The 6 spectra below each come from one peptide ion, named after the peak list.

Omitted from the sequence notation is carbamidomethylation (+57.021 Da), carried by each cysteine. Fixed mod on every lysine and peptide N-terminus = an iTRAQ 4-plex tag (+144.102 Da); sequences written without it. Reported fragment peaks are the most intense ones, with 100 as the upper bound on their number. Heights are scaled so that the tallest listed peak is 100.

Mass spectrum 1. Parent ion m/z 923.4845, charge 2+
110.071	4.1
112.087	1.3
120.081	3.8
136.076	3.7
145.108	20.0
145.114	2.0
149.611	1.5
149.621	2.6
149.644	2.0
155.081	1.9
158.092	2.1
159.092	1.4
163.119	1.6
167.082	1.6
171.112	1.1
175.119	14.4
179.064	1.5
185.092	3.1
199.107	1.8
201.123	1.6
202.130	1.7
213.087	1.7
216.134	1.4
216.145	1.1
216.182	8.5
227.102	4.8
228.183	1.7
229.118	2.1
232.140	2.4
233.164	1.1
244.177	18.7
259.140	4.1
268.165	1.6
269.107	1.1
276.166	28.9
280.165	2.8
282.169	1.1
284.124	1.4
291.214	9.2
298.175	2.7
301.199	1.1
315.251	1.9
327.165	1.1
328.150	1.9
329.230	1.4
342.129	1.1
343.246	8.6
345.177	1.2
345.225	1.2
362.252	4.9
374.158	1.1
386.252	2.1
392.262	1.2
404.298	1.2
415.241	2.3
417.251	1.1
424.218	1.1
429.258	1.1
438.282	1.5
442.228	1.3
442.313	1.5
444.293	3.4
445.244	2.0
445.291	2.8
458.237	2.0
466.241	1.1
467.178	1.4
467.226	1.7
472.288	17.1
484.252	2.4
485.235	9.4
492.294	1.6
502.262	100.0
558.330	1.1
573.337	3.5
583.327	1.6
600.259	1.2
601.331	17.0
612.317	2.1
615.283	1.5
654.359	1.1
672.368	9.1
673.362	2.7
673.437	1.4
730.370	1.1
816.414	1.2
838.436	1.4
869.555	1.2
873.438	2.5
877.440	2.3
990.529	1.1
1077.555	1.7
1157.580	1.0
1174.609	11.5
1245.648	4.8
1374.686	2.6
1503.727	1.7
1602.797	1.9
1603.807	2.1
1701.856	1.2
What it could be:
1. VVEEAPSIFLDPETR: 99%
Molecular formula: C80[13C]3H132N19[15N]O27
Calculated mass: 1844.9642 Da
Precursor error: -5.3 ppm
Share of listed intensity explained: 77%
Taxon: Mus musculus
Residues whose order the peaks leave open: L10-D11, P12-E13
Explained peaks:
mz,ion
175.119,y(1)
276.166,y(2)
502.262,y(4)
730.370,y(6)
877.440,y(7)
990.529,y(8)
1077.555,y(9)
1174.609,y(10)
1245.648,y(11)
1374.686,y(12)
1503.727,y(13)
1602.797,y(14)
244.177,b(1)
343.246,b(2)
472.288,b(3)
601.331,b(4)
672.368,b(5)
158.092,y(1)-NH3
259.140,y(2)-NH3
484.252,y(4)-H2O
485.235,y(4)-NH3
600.259,y(5)-NH3
1157.580,y(10)-NH3
654.359,b(5)-H2O
838.436,b(7)-H2O
216.182,a(1)
315.251,a(2)
444.293,a(3)
573.337,a(4)
167.082,int(PS-H2O)
185.092,int(PS)
199.107,int(PE-CO)
201.123,int(SI)
213.087,int(DP)
227.102,int(PE)
229.118,int(VE)
280.165,int(PSI-H2O)
298.175,int(PSI)
328.150,int(PET)
342.129,int(DPE)
445.244,int(PSIF)
558.330,int(PSIFL)
112.087,imm(R-NH3)
120.081,imm(F)
145.108,tag ion
1603.807,y(14) isotope

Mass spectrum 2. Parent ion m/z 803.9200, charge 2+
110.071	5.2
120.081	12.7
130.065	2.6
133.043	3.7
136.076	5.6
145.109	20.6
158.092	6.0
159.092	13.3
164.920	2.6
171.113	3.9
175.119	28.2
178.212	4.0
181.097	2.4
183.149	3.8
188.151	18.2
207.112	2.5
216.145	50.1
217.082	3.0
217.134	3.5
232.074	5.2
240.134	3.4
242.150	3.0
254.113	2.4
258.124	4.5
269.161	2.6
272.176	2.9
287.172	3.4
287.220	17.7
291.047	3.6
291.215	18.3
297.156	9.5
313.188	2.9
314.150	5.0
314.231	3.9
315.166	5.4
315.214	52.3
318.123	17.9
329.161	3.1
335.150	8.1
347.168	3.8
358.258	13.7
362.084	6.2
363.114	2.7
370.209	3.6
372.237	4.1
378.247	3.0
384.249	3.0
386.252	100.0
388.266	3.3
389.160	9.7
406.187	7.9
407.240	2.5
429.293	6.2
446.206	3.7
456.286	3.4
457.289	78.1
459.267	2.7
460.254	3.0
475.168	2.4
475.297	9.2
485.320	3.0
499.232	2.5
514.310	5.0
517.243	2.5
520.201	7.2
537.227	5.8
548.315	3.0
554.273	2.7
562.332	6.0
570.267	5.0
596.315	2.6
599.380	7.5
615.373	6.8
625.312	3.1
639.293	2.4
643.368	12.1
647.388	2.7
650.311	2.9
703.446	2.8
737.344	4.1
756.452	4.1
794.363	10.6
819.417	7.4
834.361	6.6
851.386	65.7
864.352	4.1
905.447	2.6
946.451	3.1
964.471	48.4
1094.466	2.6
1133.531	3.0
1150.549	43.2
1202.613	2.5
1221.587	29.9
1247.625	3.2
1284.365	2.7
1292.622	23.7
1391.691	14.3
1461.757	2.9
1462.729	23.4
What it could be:
1. AVAAWLGGSIMACR: 99%
Molecular formula: C67[13C]3H115N20[15N]O18S2
Calculated mass: 1605.8241 Da
Precursor error: +0.8 ppm
Share of listed intensity explained: 75%
Taxon: Mus musculus
Residues whose order the peaks leave open: none
Explained peaks:
mz,ion
175.119,y(1)
335.150,y(2)
406.187,y(3)
537.227,y(4)
650.311,y(5)
737.344,y(6)
794.363,y(7)
851.386,y(8)
964.471,y(9)
1150.549,y(10)
1221.587,y(11)
1292.622,y(12)
1391.691,y(13)
216.145,b(1)
315.214,b(2)
386.252,b(3)
457.289,b(4)
643.368,b(5)
756.452,b(6)
158.092,y(1)-NH3
318.123,y(2)-NH3
389.160,y(3)-NH3
520.201,y(4)-NH3
834.361,y(8)-NH3
946.451,y(9)-H2O
1133.531,y(10)-NH3
188.151,a(1)
287.220,a(2)
358.258,a(3)
429.293,a(4)
615.373,a(5)
171.113,int(VA)
232.074,int(AC)
242.150,int(VAA)
258.124,int(AW)
315.166,int(LGGS)
329.161,int(AAW)
363.114,int(MAC)
133.043,imm(C(cam))
159.092,imm(W)
145.109,tag ion

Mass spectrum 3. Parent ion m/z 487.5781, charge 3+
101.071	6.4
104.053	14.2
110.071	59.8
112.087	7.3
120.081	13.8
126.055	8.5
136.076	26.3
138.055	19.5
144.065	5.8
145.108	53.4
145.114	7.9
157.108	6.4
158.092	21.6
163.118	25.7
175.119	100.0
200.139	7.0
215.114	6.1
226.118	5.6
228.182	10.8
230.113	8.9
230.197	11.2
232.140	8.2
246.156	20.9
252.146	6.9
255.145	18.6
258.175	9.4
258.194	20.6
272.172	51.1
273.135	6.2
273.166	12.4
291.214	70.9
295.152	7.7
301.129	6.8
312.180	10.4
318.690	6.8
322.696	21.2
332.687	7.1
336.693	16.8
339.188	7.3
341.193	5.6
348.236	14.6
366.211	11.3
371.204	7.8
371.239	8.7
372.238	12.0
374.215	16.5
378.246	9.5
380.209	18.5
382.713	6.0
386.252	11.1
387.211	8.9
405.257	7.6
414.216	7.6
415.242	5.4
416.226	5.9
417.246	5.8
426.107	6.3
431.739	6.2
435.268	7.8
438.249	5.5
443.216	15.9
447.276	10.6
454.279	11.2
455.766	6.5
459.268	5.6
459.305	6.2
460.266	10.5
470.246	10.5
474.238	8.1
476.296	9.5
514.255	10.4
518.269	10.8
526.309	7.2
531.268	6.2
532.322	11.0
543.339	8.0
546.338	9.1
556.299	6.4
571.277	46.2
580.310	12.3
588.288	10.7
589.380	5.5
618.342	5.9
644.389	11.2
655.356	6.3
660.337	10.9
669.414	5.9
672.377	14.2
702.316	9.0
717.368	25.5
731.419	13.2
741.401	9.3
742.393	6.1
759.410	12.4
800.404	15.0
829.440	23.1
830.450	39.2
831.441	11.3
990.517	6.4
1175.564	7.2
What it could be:
1. RLEESMGAMHR: 99%
Molecular formula: C56[13C]3H101N20[15N]O18S2
Calculated mass: 1459.7146 Da
Precursor error: -1.4 ppm
Share of listed intensity explained: 38%
Taxon: Mus musculus
Residues whose order the peaks leave open: R1-E3
Explained peaks:
mz,ion
175.119,y(1)
312.180,y(2)
443.216,y(3)
514.255,y(4)
571.277,y(5)
702.316,y(6)
543.339,b(3)
272.172,b(3)^2+
672.377,b(4)
336.693,b(4)^2+
759.410,b(5)
380.209,b(5)^2+
474.238,b(7)^2+
157.108,y(1)-H2O
158.092,y(1)-NH3
295.152,y(2)-NH3
526.309,b(3)-NH3
655.356,b(4)-NH3
741.401,b(5)-H2O
371.204,b(5)-H2O^2+
731.419,a(5)
104.053,imm(M)
110.071,imm(H)
112.087,imm(R-NH3)
145.108,tag ion

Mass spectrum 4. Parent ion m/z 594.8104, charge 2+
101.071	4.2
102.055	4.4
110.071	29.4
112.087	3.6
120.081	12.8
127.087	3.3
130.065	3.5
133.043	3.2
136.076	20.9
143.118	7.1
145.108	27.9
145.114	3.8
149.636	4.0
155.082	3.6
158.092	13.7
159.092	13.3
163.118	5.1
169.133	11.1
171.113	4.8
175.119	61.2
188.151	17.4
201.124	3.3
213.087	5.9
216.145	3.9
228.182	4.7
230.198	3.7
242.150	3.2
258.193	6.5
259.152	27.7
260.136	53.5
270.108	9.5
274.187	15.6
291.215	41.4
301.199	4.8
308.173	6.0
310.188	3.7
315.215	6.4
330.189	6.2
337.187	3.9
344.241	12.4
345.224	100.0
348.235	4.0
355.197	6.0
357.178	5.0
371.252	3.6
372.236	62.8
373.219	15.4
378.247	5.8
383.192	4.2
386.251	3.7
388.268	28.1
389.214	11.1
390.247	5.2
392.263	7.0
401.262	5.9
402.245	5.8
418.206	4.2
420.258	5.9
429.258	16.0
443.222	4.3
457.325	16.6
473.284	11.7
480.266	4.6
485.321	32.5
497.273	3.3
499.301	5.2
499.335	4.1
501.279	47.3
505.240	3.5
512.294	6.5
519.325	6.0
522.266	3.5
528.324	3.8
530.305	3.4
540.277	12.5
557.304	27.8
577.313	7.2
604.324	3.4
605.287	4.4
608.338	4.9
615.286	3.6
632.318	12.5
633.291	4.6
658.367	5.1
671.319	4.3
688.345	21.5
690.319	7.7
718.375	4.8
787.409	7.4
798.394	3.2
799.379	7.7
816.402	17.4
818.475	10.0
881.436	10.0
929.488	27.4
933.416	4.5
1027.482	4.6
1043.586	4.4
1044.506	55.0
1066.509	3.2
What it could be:
1. DIQMPDGIR: 99%
Molecular formula: C47[13C]3H85N14[15N]O16S
Calculated mass: 1187.6090 Da
Precursor error: -2.4 ppm
Share of listed intensity explained: 41%
Taxon: Mus musculus
Residues whose order the peaks leave open: P5-D6, G7-I8
Explained peaks:
mz,ion
175.119,y(1)
345.224,y(3)
557.304,y(5)
688.345,y(6)
816.402,y(7)
929.488,y(8)
260.136,b(1)
373.219,b(2)
501.279,b(3)
632.318,b(4)
158.092,y(1)-NH3
443.222,y(4)-NH3
540.277,y(5)-NH3
671.319,y(6)-NH3
798.394,y(7)-H2O
799.379,y(7)-NH3
615.286,b(4)-NH3
473.284,a(3)
604.324,a(4)
270.108,int(PDG)
383.192,int(PDGI)
101.071,imm(Q)
112.087,imm(R-NH3)
145.108,tag ion

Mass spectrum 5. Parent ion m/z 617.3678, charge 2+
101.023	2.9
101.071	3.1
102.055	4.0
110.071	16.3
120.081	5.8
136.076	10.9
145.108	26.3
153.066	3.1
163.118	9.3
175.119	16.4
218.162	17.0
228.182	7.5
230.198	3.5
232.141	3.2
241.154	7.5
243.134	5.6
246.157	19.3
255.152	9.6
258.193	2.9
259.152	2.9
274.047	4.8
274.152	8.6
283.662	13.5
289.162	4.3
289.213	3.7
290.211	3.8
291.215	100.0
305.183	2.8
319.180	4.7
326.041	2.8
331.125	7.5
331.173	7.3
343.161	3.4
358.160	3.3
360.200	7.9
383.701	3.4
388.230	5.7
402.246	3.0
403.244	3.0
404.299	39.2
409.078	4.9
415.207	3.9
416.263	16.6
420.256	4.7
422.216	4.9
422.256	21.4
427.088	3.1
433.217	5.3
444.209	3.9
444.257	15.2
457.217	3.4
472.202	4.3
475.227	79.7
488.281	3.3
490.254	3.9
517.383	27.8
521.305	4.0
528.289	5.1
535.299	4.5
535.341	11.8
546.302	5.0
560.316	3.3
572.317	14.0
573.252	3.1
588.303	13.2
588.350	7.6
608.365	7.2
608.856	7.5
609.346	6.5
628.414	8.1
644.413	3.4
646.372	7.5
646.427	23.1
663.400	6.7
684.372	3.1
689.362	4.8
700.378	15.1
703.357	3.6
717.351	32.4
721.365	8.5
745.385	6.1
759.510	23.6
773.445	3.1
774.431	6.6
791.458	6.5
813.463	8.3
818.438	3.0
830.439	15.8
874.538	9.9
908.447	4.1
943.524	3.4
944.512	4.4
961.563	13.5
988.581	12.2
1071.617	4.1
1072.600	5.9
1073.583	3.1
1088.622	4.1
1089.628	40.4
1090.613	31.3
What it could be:
1. TNDIELLK: 98%
Molecular formula: C49[13C]6H96N12[15N]2O17
Calculated mass: 1232.7220 Da
Precursor error: -0.8 ppm
Share of listed intensity explained: 47%
Residues whose order the peaks leave open: none
Explained peaks:
mz,ion
291.215,y(1)
404.299,y(2)
517.383,y(3)
646.427,y(4)
759.510,y(5)
874.538,y(6)
988.581,y(7)
246.157,b(1)
360.200,b(2)
475.227,b(3)
717.351,b(5)
830.439,b(6)
943.524,b(7)
628.414,y(4)-H2O
457.217,b(3)-H2O
218.162,a(1)
689.362,a(5)
608.365,parent-H2O^2+
608.856,parent-NH3^2+
243.134,int(IE)
343.161,int(NDI)
358.160,int(DIE)
472.202,int(NDIE)
102.055,imm(E)
145.108,tag ion

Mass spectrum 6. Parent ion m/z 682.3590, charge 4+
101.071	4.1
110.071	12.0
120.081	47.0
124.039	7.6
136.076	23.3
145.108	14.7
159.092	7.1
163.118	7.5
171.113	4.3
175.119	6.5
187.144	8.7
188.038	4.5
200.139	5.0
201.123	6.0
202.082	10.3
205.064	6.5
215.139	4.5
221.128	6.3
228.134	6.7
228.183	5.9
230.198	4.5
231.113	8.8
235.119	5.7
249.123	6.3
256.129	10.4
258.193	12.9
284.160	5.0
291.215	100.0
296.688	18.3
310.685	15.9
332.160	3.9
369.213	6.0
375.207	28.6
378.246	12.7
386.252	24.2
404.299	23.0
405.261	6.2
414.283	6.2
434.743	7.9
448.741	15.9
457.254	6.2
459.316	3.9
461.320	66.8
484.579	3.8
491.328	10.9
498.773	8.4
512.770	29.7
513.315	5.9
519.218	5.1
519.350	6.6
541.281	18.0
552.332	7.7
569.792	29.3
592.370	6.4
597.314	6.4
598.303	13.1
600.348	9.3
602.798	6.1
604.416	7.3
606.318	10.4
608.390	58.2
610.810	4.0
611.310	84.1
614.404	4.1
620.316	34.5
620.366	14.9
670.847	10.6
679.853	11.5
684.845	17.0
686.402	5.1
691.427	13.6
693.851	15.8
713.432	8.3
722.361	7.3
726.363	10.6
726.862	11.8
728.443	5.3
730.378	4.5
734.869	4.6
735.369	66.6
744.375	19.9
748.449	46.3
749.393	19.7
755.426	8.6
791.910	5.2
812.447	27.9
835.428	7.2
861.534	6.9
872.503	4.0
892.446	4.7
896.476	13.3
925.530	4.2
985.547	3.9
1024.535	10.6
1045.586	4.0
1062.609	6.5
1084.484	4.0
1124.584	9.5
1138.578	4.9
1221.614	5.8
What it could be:
1. LQPHEFQGGTFTISNLGM[Oxidation]FGIK: 99%
Molecular formula: C119[13C]6H192N30[15N]2O34S
Calculated mass: 2725.4141 Da
Precursor error: -2.7 ppm
Share of listed intensity explained: 72%
Taxon: Mus musculus
Residues whose order the peaks leave open: P3-H4, I13-N15
Explained peaks:
mz,ion
291.215,y(1)
404.299,y(2)
461.320,y(3)
608.390,y(4)
755.426,y(5)
812.447,y(6)
925.530,y(7)
258.193,b(1)
386.252,b(2)
620.366,b(4)
310.685,b(4)^2+
375.207,b(5)^2+
896.476,b(6)
448.741,b(6)^2+
1024.535,b(7)
512.770,b(7)^2+
541.281,b(8)^2+
1138.578,b(9)
569.792,b(9)^2+
620.316,b(10)^2+
693.851,b(11)^2+
744.375,b(12)^2+
691.427,y(5)-CH4SO
748.449,y(6)-CH4SO
861.534,y(7)-CH4SO
1062.609,y(9)-CH4SO
1221.614,b(10)-H2O
611.310,b(10)-H2O^2+
684.845,b(11)-H2O^2+
735.369,b(12)-H2O^2+
791.910,b(13)-H2O^2+
835.428,b(14)-H2O^2+
892.446,b(15)-H2O^2+
230.198,a(1)
592.370,a(4)
171.113,int(LG)
187.144,int(TI-CO)
200.139,int(NL-CO)
201.123,int(IS)
202.082,int(SN)
205.064,int(GM[Oxidation])
215.139,int(TI)
221.128,int(TF-CO)
228.134,int(NL)
231.113,int(TF-H2O)
235.119,int(PH)
249.123,int(TF)
101.071,imm(Q)
110.071,imm(H)
120.081,imm(F)
145.108,tag ion

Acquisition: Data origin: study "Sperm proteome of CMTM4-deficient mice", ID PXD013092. The analysed material came from Mus musculus. Recorded for this sample: material: sperm; itraq mix: Cmtm4 knockout and wild type. Protease for the digest: trypsin. Source instrument: Q Exactive.